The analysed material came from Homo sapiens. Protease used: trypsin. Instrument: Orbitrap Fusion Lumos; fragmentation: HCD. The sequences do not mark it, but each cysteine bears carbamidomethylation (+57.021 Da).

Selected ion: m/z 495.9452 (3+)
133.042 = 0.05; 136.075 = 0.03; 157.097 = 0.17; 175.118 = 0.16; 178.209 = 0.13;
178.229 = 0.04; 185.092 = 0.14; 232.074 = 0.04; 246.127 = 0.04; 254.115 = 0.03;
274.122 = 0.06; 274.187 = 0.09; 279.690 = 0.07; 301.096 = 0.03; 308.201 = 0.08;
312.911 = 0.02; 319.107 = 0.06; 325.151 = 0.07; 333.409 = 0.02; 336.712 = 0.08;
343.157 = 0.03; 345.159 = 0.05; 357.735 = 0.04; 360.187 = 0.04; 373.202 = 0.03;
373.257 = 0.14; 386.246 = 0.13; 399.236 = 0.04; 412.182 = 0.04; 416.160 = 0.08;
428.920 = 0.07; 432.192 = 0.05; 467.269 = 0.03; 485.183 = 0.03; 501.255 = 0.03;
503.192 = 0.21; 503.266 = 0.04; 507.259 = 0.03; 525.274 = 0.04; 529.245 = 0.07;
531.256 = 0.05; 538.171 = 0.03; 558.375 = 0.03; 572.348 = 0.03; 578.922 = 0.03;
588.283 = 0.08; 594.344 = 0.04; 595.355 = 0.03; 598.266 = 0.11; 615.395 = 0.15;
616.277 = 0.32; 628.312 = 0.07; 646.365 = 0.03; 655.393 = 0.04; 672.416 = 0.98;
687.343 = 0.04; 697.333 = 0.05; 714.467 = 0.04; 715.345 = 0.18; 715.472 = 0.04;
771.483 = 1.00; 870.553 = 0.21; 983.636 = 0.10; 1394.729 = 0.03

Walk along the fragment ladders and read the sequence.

The precursor at m/z 495.9452, charge 3+, has a neutral mass of 1484.814 Da.

The y-ion series, read from the C-terminus, with a start of 19.018 (water plus a proton):
y1 175.118: +156.100 = R
y2 274.187: +99.069 = V
y3 373.257: +99.070 = V
y(n) 615.395: +242.138 = a gap consistent with E + L/I, or K + N
y(n) 672.416: +57.021 = G
y(n) 771.483: +99.067 = V
y(n) 870.553: +99.070 = V
y(n) 983.636: +113.083 = L/I
Beyond the last y ion, up to the whole peptide (MH+): 502.19 = a gap (residues unknown)

Reading from the N-terminal end, the b series starts at a proton (1.007):
b2 185.092: +184.085 = a gap consistent with P + S
b(n) 503.192: +318.100 = a gap (residues unknown)
b(n) 616.277: +113.085 = L/I
b(n) 715.345: +99.068 = V

That gives [184.085][318.100]LVVG[242.138]VVR; these steps do not settle the rest. I and L are not distinguished.

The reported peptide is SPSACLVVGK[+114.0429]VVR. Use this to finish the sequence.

SP weighs 184.085, for the gap of 184.085.
SAC[+57.0215] weighs 318.100, for the gap of 318.100.
K[+114.0429] weighs 242.138, for the gap of 242.138.
Its calculated mass is 1484.813 Da, and the precursor gives 1484.814.

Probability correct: 0.99
Identified fragments: 133.042 [imm. C(cam)], 157.097 [a2], 175.118 [y1], 185.092 [b2], 232.074 [AC internal], 246.127 [CL-CO internal], 254.115 [b3-H2O], 274.122 [CL internal], 274.187 [y2], 301.096 [SAC-H2O internal], 308.201 [y4^2], 319.107 [SAC internal], 325.151 [b4-H2O], 336.712 [y5^2], 345.159 [ACL internal], 373.257 [y3], 386.246 [y6^2], 399.236 [VGK[+114.0429] internal], 416.160 [PSAC internal], 432.192 [SACL internal], 485.183 [b5-H2O], 503.192 [b5], 529.245 [PSACL internal], 588.283 [a6], 598.266 [b6-H2O], 615.395 [y4], 616.277 [b6], 628.312 [PSACLV internal], 655.393 [y5-NH3], 672.416 [y5], 697.333 [b7-H2O], 715.345 [b7], 771.483 [y6], 870.553 [y7], 983.636 [y8]